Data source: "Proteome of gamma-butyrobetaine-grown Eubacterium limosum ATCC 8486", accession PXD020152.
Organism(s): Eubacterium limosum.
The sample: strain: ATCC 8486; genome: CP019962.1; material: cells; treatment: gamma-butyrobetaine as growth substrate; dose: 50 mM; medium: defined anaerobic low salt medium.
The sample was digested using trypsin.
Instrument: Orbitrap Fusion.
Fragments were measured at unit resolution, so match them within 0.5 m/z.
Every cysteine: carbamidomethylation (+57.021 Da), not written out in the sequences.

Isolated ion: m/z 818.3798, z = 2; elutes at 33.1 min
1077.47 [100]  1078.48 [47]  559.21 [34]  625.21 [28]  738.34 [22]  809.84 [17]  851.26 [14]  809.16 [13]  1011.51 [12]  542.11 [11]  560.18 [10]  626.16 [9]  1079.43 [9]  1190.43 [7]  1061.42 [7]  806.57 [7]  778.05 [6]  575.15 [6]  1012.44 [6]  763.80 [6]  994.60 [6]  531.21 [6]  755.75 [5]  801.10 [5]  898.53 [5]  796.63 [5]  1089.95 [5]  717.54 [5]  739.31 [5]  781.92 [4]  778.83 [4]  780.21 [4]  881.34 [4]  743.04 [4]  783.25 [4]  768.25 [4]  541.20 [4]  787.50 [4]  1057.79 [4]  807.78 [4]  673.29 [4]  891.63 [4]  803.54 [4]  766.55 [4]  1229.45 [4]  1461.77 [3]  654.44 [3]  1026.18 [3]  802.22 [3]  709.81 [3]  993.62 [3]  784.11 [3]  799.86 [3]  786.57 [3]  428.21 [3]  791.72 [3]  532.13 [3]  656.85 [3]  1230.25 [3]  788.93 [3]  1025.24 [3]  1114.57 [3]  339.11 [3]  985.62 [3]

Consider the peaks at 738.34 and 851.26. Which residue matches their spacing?
Peak-to-peak difference 112.92; matches leucine or isoleucine (L/I), residue mass 113.08.

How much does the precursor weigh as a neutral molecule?
From (m/z − 1.00728) × 2 we get 1634.745 Da.

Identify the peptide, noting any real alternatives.
SDENLPEILGDYDR
Assignment confidence: near certain
Lower-ranked matches: none

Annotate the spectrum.
1077.47 = y9, 1078.48 = y9 iso1, 559.21 = b5, 625.21 = y5, 738.34 = y6, 851.26 = y7, 809.16 = precursor-H2O 2+, 1011.51 = b9, 542.11 = b5-NH3, 560.18 = b5 iso1, 626.16 = y5 iso1, 1012.44 = b9 iso1, 531.21 = a5, 898.53 = b8, 739.31 = y6 iso1, 881.34 = b8-NH3, 768.25 = b7-NH3, 541.20 = b5-H2O, 428.21 = b4-H2O

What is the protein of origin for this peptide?
histidine kinase (B2M23_14085, A0AAC9W3E3), residues 465 to 478.

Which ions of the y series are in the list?
y5, y6, y7 and y9.

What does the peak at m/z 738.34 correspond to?
The m/z 738.34 peak is y6, meaning the last 6 residues (LGDYDR), charge 1+.

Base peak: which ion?
Ion y9 is the peak at m/z 1077.47: the last 9 residues (PEILGDYDR), charge 1+.